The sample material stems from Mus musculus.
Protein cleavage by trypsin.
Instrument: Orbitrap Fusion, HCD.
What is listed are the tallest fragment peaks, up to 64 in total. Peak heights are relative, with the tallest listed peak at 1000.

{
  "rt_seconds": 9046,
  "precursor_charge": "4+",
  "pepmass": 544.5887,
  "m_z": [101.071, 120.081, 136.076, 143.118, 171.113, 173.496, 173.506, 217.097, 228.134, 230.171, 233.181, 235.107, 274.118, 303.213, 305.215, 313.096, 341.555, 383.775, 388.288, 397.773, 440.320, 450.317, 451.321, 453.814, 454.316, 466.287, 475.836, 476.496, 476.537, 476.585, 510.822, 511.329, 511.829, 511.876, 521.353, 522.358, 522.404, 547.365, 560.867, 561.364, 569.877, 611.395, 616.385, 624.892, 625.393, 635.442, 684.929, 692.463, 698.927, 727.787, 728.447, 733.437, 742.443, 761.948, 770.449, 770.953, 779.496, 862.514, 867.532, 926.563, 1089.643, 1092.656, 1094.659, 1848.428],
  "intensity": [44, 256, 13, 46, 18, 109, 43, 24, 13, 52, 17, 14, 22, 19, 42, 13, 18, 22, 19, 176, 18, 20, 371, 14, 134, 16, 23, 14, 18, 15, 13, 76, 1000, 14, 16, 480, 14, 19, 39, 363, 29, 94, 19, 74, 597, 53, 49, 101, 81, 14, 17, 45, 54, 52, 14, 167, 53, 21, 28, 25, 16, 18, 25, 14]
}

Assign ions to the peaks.
451.321,y1 +K[+304.2071]
522.358,y2 +A
635.442,y3 +L
692.463,y4 +G
779.496,y5 +S
926.563,y6 +F
397.773,b2++ +[+304.2071]-GK[+304.2071]
454.316,b3++ +L
511.829,b4++ +D
561.364,b5++ +V
625.393,b6++ +Q
698.927,b7++ +F
742.443,b8++ +S
770.953,b9++ +G
616.385,b6-H2O++
733.437,b8-H2O++
761.948,b9-H2O++
143.118,int GL-CO
171.113,int GL
217.097,int FS-H2O
228.134,int VQ
235.107,int FS
101.071,imm. Q
120.081,imm. F
305.215,intact tag

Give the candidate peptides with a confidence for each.
[+304.2071]-GK[+304.2071]LDVQFSGLAK[+304.2071] (very high)

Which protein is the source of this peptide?
Filamin-A (Flna, Q8BTM8), residues 905 to 916.

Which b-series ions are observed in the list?
b2, b3, b4, b5, b6, b7, b8 and b9.

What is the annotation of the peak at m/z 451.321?
The peak at m/z 451.321 is assigned to y1, which represents the last residue (K), charge 1+.